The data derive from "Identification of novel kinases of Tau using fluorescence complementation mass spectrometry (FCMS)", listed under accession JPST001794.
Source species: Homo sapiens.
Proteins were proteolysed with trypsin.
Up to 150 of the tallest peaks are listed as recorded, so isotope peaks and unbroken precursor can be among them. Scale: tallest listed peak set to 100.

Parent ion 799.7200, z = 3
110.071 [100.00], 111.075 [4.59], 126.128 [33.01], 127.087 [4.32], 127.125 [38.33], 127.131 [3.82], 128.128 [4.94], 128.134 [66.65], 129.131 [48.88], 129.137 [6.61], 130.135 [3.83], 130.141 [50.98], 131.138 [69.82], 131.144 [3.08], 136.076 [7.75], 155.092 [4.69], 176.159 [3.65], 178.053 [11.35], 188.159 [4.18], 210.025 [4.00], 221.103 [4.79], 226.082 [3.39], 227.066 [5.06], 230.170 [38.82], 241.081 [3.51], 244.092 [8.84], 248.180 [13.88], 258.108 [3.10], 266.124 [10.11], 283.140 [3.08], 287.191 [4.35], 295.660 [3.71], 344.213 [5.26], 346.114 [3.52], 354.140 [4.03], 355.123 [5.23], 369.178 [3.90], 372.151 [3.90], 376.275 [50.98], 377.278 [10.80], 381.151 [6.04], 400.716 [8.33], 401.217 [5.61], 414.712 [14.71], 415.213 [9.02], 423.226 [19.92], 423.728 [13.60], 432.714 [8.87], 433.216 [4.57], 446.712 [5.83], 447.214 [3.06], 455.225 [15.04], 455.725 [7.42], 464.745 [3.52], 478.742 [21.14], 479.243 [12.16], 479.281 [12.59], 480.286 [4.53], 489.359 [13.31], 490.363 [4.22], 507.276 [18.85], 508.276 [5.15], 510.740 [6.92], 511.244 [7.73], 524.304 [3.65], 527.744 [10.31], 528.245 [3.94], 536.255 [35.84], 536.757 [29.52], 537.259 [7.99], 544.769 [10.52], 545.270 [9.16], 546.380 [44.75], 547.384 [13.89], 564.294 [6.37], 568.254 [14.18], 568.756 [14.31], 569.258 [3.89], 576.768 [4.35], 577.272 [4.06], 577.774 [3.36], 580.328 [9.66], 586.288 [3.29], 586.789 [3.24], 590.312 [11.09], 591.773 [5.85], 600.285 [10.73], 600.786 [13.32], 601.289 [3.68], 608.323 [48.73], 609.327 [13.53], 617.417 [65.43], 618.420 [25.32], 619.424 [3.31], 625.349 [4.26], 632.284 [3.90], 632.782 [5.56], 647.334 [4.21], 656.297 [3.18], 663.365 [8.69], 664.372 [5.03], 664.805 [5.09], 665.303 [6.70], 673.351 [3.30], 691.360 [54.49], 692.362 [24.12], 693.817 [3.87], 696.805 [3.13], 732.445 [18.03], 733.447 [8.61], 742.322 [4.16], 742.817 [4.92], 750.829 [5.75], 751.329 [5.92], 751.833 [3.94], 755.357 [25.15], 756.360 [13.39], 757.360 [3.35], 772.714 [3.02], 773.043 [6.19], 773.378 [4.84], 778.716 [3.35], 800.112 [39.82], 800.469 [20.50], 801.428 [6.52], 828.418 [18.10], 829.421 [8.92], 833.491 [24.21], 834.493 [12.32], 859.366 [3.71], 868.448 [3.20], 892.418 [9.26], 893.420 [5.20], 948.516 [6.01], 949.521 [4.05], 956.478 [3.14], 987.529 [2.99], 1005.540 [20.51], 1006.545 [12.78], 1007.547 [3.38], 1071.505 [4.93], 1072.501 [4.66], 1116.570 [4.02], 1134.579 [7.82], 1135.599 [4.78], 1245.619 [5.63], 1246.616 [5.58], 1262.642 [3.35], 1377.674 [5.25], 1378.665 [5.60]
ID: [TMT6plex]-GGYTM[Oxidation]HQDQEGDTDAGLK[TMT6plex] - secure, 99%
Chemical formula: C94[13C]8H159N25[15N]2O37S; Calculated mass: 2396.1320 Da; Mass error: +2.6 ppm; Matched intensity: 69%; Backbone bonds with an ion: 17 of 17; Protein's organism: Homo sapiens; Measured neutral mass: 2396.138 Da; Specificity: one end was not made by the enzyme; Residues whose order the peaks leave open: none
Labelled peaks:
- y1 +K[TMT6plex], 376.28
- y2 +L, 489.36
- y3 +G, 546.38
- y4 +A, 617.42
- y5 +D, 732.45
- y6 +T, 833.49
- y7 +D, 948.52
- y8 +G, 1005.54
- y9 +E, 1134.58
- y10 +Q, 1262.64
- y11 +D, 1377.67
- b1 +[TMT6plex]-G, 287.19
- b2 +G, 344.21
- b3 +Y, 507.28
- b4 +T, 608.32
- b5 +M[Oxidation], 755.36
- b6 +H, 892.42
- b6²⁺, 446.71
- b7²⁺ +Q, 510.74
- b8²⁺ +D, 568.25
- b9²⁺ +Q, 632.28
- b10²⁺ +E, 696.81
- y8-H2O, 987.53
- y9-H2O, 1116.57
- y10-NH3, 1245.62
- b4-H2O, 590.31
- b5-CH4SO, 691.36
- b6-CH4SO, 828.42
- b7-CH4SO, 956.48
- b8-CH4SO, 1071.51
- a3, 479.28
- a4, 580.33
- int. QD, 244.09
- int. QE, 258.11
- int. HQ, 266.12
- int. QDQ, 372.15
- int. HQD, 381.15
- immonium H, 110.07
- immonium Y, 136.08
- cleaved tag, 230.17
- reporter, 126.13
- reporter, 127.13
- reporter, 127.13
- reporter, 128.13
- reporter, 128.13
- reporter, 129.13
- reporter, 129.14
- reporter, 130.14
- reporter, 130.14
- reporter, 131.14
- reporter, 131.14
- immonium H+i, 111.08
- y1+i, 377.28
- b6²⁺+i, 447.21
- a3+i, 480.29
- y2+i, 490.36
- b3+i, 508.28
- b7²⁺+i, 511.24
- y3+i, 547.38
- b8²⁺+i, 568.76
- b8²⁺+2i, 569.26
- b4+i, 609.33
- y4+i, 618.42
- y4+2i, 619.42
- b9²⁺+i, 632.78
- b5-CH4SO+i, 692.36
- y5+i, 733.45
- b5+i, 756.36
- b5+2i, 757.36
- b6-CH4SO+i, 829.42
- y6+i, 834.49
- b6+i, 893.42
- y7+i, 949.52
- y8+i, 1006.55
- y8+2i, 1007.55
- b8-CH4SO+i, 1072.50
- y10-NH3+i, 1246.62